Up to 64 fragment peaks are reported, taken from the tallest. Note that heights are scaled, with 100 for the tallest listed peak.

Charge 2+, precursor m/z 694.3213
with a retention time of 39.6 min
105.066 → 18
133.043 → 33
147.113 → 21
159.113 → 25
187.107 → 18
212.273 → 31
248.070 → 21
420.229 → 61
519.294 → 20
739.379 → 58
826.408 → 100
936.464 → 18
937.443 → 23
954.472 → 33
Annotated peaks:
m/z 133.04: C(cam) immonium
m/z 147.11: y1
m/z 159.11: a2
m/z 187.11: b2
m/z 248.07: SC[Carbamidomethyl] internal
m/z 420.23: y3
m/z 519.29: y4
m/z 739.38: y6
m/z 826.41: y7
m/z 936.46: y8-H2O
m/z 937.44: y8-NH3
m/z 954.47: y8
ID: VSSC[Carbamidomethyl]QSGYVC[Carbamidomethyl]IK
Est. probability: 99%
Other possibilities: n/a
PTMs: carbamidomethylation on C4 and carbamidomethylation on C10 | Chemical formula: C57H94N16O20S2 | Calculated monoisotopic mass: 1386.6272 Da | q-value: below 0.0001

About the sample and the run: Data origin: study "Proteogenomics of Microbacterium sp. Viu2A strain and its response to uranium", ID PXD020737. The sample analysed here came from Microbacterium sp. Proteins separated briefly by SDS-PAGE, excised as polyacrylamide bands, trypsin-digested; peptides analysed by nanoLC-MS/MS on a Q Exactive HF with a 180-min gradient. Recorded for this sample: strain: Viu2A. The sample was digested using trypsin. These spectra were measured on Q Exactive HF.